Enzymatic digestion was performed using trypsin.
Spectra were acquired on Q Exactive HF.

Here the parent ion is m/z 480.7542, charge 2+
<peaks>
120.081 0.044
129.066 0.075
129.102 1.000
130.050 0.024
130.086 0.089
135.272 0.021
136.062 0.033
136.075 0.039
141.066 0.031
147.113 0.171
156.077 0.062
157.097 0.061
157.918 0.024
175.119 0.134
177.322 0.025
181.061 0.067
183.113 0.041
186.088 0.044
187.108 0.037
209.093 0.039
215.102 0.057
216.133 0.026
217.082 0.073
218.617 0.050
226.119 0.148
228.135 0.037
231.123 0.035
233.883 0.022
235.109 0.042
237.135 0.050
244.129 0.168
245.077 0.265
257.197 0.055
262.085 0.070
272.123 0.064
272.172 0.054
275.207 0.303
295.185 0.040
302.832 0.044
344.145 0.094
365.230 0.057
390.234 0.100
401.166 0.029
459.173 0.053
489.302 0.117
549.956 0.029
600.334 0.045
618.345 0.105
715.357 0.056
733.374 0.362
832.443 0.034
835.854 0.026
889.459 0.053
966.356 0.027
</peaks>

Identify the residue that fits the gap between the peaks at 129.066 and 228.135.
The residue mass of valine (V) is 99.068, which matches the gap of 99.069.

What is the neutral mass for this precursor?
959.494 Da [(m/z − 1.00728) × 2].

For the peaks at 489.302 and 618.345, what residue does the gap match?
Gap 129.043: glutamate (E), residue mass 129.043.

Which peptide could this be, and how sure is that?
AGVDEVDKK 0.99

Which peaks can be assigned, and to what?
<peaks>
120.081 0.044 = ?
129.066 0.075 = b2
129.102 1.000 = y1-H2O
130.050 0.024 = ?
130.086 0.089 = y1-NH3
135.272 0.021 = ?
136.062 0.033 = ?
136.075 0.039 = ?
141.066 0.031 = ?
147.113 0.171 = y1
156.077 0.062 = ?
157.097 0.061 = ?
157.918 0.024 = ?
175.119 0.134 = ?
177.322 0.025 = ?
181.061 0.067 = ?
183.113 0.041 = ?
186.088 0.044 = ?
187.108 0.037 = ?
209.093 0.039 = ?
215.102 0.057 = ?
216.133 0.026 = ?
217.082 0.073 = ?
218.617 0.050 = ?
226.119 0.148 = ?
228.135 0.037 = b3
231.123 0.035 = ?
233.883 0.022 = ?
235.109 0.042 = ?
237.135 0.050 = ?
244.129 0.168 = ?
245.077 0.265 = ?
257.197 0.055 = y2-H2O
262.085 0.070 = ?
272.123 0.064 = internal GVD
272.172 0.054 = ?
275.207 0.303 = y2
295.185 0.040 = ?
302.832 0.044 = ?
344.145 0.094 = internal VDE
365.230 0.057 = ?
390.234 0.100 = y3
401.166 0.029 = internal GVDE
459.173 0.053 = internal DEVD
489.302 0.117 = y4
549.956 0.029 = ?
600.334 0.045 = y5-H2O
618.345 0.105 = y5
715.357 0.056 = y6-H2O
733.374 0.362 = y6
832.443 0.034 = y7
835.854 0.026 = ?
889.459 0.053 = y8
966.356 0.027 = ?
</peaks>

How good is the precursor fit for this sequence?
The expected m/z is 480.7535, making the error +1.5 ppm.

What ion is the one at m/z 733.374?
It is y6 at m/z 733.374: the last 6 residues (DEVDKK), charge 1+.